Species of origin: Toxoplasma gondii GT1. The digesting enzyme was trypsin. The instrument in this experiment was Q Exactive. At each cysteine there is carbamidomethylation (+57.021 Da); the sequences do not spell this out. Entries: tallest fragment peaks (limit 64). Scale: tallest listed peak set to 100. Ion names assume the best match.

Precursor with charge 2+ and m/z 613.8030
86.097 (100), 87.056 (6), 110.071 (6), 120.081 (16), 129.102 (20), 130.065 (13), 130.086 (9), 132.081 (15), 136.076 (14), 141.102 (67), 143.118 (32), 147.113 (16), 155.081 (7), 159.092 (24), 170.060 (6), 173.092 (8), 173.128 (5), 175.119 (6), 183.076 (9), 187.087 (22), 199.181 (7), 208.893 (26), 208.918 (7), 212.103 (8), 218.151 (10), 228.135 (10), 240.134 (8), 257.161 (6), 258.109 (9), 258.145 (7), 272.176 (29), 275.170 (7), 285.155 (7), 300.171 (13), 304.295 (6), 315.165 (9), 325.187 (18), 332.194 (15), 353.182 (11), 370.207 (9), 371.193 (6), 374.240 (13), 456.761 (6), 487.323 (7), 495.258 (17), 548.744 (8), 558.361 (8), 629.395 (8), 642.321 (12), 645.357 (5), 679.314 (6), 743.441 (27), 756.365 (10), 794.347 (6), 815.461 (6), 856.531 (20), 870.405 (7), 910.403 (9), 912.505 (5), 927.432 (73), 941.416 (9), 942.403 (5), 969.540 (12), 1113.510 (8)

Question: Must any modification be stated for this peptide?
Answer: None to report.

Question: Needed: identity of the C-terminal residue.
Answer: Lysine, written K.

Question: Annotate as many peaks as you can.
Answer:
- y1 +K, 147.113
- y2 +A, 218.151
- y3 +N, 332.194
- y4 +Y, 495.258
- y5 +F, 642.321
- y6 +N, 756.365
- y7 +N, 870.405
- y8 +G, 927.432
- y9 +W, 1113.510
- b2 +LW, 300.171
- y1-H2O, 129.102
- y1-NH3, 130.086
- y3-NH3, 315.165
- y8-NH3, 910.403
- y9-NH3++, 548.744
- a2, 272.176
- Imm-L/I, 86.097
- Imm-N, 87.056
- Imm-F, 120.081
- Imm-Y, 136.076
- Imm-W, 159.092

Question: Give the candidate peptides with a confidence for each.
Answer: {"LWGNNFYNAK": 0.99}

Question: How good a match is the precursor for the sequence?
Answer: Theoretical m/z 613.8013; mass error +2.8 ppm.